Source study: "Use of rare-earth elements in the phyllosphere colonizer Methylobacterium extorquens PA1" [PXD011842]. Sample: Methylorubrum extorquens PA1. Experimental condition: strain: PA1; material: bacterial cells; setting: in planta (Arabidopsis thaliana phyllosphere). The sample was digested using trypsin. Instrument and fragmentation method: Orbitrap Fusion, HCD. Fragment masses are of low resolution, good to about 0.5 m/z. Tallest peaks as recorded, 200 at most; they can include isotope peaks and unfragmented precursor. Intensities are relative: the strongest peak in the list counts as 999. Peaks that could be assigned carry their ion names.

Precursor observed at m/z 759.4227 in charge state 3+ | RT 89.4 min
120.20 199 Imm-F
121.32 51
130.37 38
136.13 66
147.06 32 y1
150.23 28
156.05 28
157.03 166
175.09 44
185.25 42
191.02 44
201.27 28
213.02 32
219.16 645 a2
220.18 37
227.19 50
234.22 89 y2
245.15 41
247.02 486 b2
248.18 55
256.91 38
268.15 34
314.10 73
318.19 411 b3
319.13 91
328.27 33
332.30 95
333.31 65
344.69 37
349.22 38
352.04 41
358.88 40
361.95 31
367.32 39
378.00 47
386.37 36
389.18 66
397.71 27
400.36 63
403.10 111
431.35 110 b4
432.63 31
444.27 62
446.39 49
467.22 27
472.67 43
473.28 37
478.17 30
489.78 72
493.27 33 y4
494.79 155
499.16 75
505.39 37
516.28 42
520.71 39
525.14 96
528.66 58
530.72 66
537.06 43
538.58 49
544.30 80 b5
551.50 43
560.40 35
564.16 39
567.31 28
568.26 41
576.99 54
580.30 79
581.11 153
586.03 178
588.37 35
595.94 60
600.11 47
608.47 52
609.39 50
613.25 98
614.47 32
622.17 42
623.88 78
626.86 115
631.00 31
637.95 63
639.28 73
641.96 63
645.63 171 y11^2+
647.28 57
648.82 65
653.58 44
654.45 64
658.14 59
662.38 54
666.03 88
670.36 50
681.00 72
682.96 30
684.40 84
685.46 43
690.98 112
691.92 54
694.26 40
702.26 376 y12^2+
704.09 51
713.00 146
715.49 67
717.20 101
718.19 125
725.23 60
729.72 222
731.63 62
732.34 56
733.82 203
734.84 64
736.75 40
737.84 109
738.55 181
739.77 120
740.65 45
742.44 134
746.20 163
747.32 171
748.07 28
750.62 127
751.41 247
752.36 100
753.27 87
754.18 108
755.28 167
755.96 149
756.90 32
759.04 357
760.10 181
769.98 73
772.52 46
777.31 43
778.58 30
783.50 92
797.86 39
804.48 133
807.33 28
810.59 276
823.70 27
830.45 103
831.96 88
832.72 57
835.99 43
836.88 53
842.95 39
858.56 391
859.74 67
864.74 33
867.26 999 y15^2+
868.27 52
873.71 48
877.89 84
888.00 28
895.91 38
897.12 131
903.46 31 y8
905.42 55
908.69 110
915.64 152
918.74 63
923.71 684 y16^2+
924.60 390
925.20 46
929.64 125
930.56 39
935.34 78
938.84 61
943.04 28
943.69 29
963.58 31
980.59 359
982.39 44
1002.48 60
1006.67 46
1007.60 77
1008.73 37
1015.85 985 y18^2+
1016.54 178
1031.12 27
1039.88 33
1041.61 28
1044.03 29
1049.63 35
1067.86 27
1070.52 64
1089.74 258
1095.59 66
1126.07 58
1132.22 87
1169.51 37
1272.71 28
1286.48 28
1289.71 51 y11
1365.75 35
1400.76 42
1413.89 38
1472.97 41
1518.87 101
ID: VFALLNTDIMVRPVTLC(cam)VSK, high
Mods: carbamidomethylation on C17 | Theoretical neutral mass: 2275.2432 Da | Precursor mass error: +1.3 ppm | Explained intensity: 28% | Order not fixed by the main ion series: V1-F2, N6-D8, M10-R12, P13-L16, C17-V18